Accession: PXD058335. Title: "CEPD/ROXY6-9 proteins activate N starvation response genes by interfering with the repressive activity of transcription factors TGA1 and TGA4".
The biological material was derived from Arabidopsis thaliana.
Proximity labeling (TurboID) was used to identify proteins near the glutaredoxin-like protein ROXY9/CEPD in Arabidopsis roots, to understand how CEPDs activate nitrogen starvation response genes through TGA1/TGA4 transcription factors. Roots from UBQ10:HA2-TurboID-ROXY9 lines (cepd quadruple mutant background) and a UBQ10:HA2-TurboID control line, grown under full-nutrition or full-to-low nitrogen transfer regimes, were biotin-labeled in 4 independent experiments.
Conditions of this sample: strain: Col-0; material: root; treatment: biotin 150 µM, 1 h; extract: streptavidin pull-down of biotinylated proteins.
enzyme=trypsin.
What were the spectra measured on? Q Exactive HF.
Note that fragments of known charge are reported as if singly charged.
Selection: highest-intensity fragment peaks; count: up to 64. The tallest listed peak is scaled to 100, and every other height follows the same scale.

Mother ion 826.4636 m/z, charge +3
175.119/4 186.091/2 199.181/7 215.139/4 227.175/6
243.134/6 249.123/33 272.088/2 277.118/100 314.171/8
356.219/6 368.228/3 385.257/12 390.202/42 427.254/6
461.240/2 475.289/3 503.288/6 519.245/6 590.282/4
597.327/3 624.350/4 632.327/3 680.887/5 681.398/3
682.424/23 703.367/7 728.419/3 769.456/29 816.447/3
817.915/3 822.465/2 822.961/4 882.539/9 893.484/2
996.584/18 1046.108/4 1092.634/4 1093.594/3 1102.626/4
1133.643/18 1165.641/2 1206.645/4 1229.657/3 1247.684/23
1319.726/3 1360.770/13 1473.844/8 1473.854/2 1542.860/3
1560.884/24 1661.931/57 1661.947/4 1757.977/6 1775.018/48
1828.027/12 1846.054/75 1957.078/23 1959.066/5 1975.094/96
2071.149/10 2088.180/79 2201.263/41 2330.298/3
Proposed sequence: FEILEAITSLLNHNISPSLPLR
Probability: 99%
Elemental formula: C113H185N29O33; Explained intensity: 91%; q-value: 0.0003; Observed mass: 2476.369 Da; Residues whose order the peaks leave open: P17-L19, P20-L21
Marked peaks:
175.119/4[y1] 186.091/2[?] 199.181/7[IL-CO internal] 215.139/4[IT internal] 227.175/6[IL internal]
243.134/6[EI internal] 249.123/33[a2] 272.088/2[?] 277.118/100[b2] 314.171/8[LEA internal]
356.219/6[EIL internal] 368.228/3[y3-NH3] 385.257/12[y3] 390.202/42[b3] 427.254/6[ILEA internal]
461.240/2[?] 475.289/3[a4] 503.288/6[b4] 519.245/6[?] 590.282/4[?]
597.327/3[?] 624.350/4[y11++] 632.327/3[b5] 680.887/5[y12++] 681.398/3[?]
682.424/23[y6] 703.367/7[b6] 728.419/3[y13-H2O++] 769.456/29[y7] 816.447/3[b7]
817.915/3[?] 822.465/2[y15-H2O++] 822.961/4[y15-NH3++] 882.539/9[y8] 893.484/2[?]
996.584/18[y9] 1046.108/4[?] 1092.634/4[?] 1093.594/3[?] 1102.626/4[?]
1133.643/18[y10] 1165.641/2[?] 1206.645/4[?] 1229.657/3[?] 1247.684/23[y11]
1319.726/3[?] 1360.770/13[y12] 1473.844/8[?] 1473.854/2[y13] 1542.860/3[?]
1560.884/24[y14] 1661.931/57[y15] 1661.947/4[?] 1757.977/6[y16-NH3] 1775.018/48[y16]
1828.027/12[?] 1846.054/75[y17] 1957.078/23[y18-H2O] 1959.066/5[?] 1975.094/96[y18]
2071.149/10[y19-NH3] 2088.180/79[y19] 2201.263/41[y20] 2330.298/3[y21]